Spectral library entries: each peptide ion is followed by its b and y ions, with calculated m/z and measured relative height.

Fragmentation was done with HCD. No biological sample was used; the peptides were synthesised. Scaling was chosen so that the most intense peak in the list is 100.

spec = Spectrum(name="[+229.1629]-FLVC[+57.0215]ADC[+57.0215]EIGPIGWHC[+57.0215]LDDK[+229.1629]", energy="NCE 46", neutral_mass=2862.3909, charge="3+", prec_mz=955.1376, mz=np.array([376.276, 377.239, 490.323, 491.303, 508.755, 589.391, 606.330, 719.414, 735.374, 749.422, 820.459, 879.444, 935.486, 1016.503, 1095.516, 1224.559, 1337.643, 1394.665]), RelativeIntensity=np.array([74, 88, 100, 37, 5, 76, 23, 19, 1, 39, 13, 25, 48, 8, 14, 18, 3, 4]), annotation=["y1", "b1", "b2", "y2", "y6(2+)", "b3", "y3", "y4", "y10(2+)", "b4", "b5", "y5", "b6", "y6", "b7", "b8", "b9", "b10"])

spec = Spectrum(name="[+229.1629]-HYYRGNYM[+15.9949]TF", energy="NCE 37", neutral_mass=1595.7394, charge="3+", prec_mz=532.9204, mz=np.array([166.086, 184.118, 267.134, 367.229, 425.232, 453.743, 510.764, 530.292, 592.296, 665.814, 693.356, 716.337, 906.478, 1020.521, 1183.585]), RelativeIntensity=np.array([40, 2, 17, 15, 6, 3, 100, 9, 97, 21, 7, 1, 2, 5, 5]), annotation=["y1", "b1(2+)", "y2", "b1", "b4(2+)", "b5(2+)", "b6(2+)", "b2", "b7(2+)", "b8(2+)", "b3", "b9(2+)", "b5", "b6", "b7"])

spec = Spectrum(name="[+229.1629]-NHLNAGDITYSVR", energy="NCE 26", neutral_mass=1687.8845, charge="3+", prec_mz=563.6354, mz=np.array([175.119, 241.140, 274.187, 297.682, 313.169, 344.213, 354.703, 361.219, 369.711, 390.222, 418.732, 476.246, 481.272, 524.283, 532.788, 548.275, 583.312, 594.356, 604.817, 625.330, 673.347, 708.399, 738.414, 853.441, 910.463, 951.485, 981.500, 1095.543]), RelativeIntensity=np.array([8, 17, 2, 31, 1, 3, 97, 9, 4, 49, 27, 100, 70, 29, 17, 4, 8, 20, 2, 66, 2, 5, 29, 23, 56, 8, 37, 40]), annotation=["y1", "b2(2+)", "y2", "b3(2+)", "y5(2+)", "b1", "b4(2+)", "y3", "y6(2+)", "b5(2+)", "b6(2+)", "b7(2+)", "b2", "y4", "b8(2+)", "y10(2+)", "b9(2+)", "b3", "y11(2+)", "y5", "y12(2+)", "b4", "y6", "y7", "y8", "b7", "y9", "y10"])

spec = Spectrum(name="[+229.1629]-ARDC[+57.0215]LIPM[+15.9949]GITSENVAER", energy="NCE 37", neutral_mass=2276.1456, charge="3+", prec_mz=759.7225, mz=np.array([175.119, 229.158, 286.671, 301.207, 304.162, 359.180, 366.687, 375.199, 423.229, 474.267, 479.771, 528.297, 572.335, 588.310, 601.815, 630.326, 660.317, 686.868, 717.353, 732.366, 737.391, 773.401, 804.385, 845.450, 902.450, 905.432, 958.534, 1018.516, 1075.538, 1222.573, 1319.626]), RelativeIntensity=np.array([47, 4, 40, 3, 4, 3, 46, 13, 74, 8, 100, 28, 12, 27, 13, 18, 22, 8, 17, 11, 4, 3, 41, 40, 5, 76, 52, 9, 43, 5, 8]), annotation=["y1", "b2(2+)", "b3(2+)", "b1", "y2", "y6(2+)", "b4(2+)", "y3", "b5(2+)", "y4", "b6(2+)", "b7(2+)", "b3", "y5", "b8(2+)", "b9(2+)", "y12(2+)", "b10(2+)", "y6", "b4", "b11(2+)", "y14(2+)", "y7", "b5", "b14(2+)", "y8", "b6", "y9", "y10", "y11", "y12"])